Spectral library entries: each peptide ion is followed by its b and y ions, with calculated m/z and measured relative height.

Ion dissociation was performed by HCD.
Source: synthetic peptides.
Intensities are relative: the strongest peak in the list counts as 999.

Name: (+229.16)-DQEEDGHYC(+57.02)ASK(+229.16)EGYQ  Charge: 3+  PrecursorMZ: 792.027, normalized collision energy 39
147.076 140 y1
310.140 20 y2
345.197 380 b1
473.256 210 b2
520.728 450 b7^2
602.298 310 b3
682.275 60 b9^2
717.793 20 b10^2
731.341 180 b4
736.346 20 y10^2
761.309 10 b11^2
846.368 639 b5
853.462 70 y5
903.389 999 b6
940.494 150 y6
1011.531 120 y7
1040.448 80 b7
1171.562 130 y8
1203.512 20 b8
1334.625 80 y9

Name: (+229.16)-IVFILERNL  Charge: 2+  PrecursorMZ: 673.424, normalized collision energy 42
246.145 80 y2
343.254 999 b1
402.246 400 y3
442.323 669 b2
531.289 110 y4
550.855 160 b7^2
589.391 979 b3
607.877 30 b8^2
644.373 120 y5
702.475 609 b4
757.457 70 y6
815.559 210 b5
904.525 160 y7
944.602 110 b6
1003.594 300 y8

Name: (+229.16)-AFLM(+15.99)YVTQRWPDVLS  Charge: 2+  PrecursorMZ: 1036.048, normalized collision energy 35
301.207 999 b1
448.276 963 b2
530.282 164 y5
561.360 763 b3
678.371 164 b9^2
708.395 200 b4
716.361 145 y6
771.410 73 b10^2
871.459 127 b5
872.462 145 y7
877.450 454 b12^2
926.984 91 b13^2
970.527 109 b6
983.527 127 b14^2
1000.521 91 y8
1071.575 54 b7
1101.569 236 y9
1200.637 127 y10
1363.700 145 y11

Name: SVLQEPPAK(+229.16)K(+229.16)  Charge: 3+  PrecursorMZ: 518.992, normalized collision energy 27
187.108 80 b2
300.192 40 b3
376.276 70 y1
428.250 30 b4
451.315 60 y4^2
499.842 999 y5^2
557.293 60 b5
564.363 340 y6^2
628.392 180 y7^2
684.934 100 y8^2